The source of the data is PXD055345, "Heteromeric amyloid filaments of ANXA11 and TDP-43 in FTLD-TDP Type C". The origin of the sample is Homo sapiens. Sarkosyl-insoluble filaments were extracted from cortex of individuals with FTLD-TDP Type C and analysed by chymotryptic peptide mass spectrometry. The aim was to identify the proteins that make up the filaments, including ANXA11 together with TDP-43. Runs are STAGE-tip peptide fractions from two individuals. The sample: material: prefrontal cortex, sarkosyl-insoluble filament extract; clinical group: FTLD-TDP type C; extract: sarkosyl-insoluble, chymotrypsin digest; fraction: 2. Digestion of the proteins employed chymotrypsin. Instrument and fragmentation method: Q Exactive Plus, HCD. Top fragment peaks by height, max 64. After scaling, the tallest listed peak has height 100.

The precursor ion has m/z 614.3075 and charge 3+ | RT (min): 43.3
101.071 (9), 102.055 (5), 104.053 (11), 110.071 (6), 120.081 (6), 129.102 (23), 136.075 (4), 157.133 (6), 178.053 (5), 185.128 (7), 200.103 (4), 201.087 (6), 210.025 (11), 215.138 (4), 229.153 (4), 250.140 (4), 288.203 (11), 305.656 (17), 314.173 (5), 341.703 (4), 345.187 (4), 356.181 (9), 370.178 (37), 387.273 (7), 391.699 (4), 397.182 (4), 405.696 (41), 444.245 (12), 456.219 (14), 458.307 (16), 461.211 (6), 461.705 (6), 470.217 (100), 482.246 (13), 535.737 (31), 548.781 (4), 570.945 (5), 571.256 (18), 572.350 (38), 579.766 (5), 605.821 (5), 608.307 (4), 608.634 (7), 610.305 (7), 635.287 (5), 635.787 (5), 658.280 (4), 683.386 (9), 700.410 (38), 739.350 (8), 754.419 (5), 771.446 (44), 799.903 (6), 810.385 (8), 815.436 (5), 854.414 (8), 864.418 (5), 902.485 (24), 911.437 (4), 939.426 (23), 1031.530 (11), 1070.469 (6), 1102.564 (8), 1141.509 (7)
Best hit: TSRHQEAEMAQNAVRL (almost certain, 99%)
Mods: none; Chemical formula: C74H125N27O26S; Calculated mass: 1839.9010 Da; Mass error: -0.2 ppm; Backbone bonds with an ion: 12 of 15; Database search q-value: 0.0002; Protein: Catenin beta-1 (CTNNB1, P35222); Precursor neutral mass: 1839.901 Da
Assignments: 101.071 is Imm-Q | 102.055 is Imm-E | 104.053 is Imm-M | 110.071 is Imm-H | 200.103 is int(AQ) | 201.087 is int(EA) | 288.203 is y(2) | 305.656 is b(5)(2+) | 345.187 is b(3) | 370.178 is b(6)(2+) | 387.273 is y(3) | 397.182 is b(7)-NH3(2+) | 405.696 is b(7)(2+) | 458.307 is y(4) | 461.211 is b(8)-H2O(2+) | 461.705 is b(8)-NH3(2+) | 470.217 is b(8)(2+) | 482.246 is b(4) | 535.737 is b(9)(2+) | 571.256 is b(10)(2+) | 572.350 is y(5) | 608.307 is prec-H2O(3+) | 608.634 is prec-NH3(3+) | 610.305 is b(5) | 635.287 is b(11)(2+) | 635.787 is b(11)(2+)+i | 683.386 is y(6)-NH3 | 700.410 is y(6) | 739.350 is b(6) | 754.419 is y(7)-NH3 | 771.446 is y(7) | 810.385 is b(7) | 902.485 is y(8) | 911.437 is a(8) | 939.426 is b(8) | 1031.530 is y(9) | 1070.469 is b(9) | 1102.564 is y(10) | 1141.509 is b(10)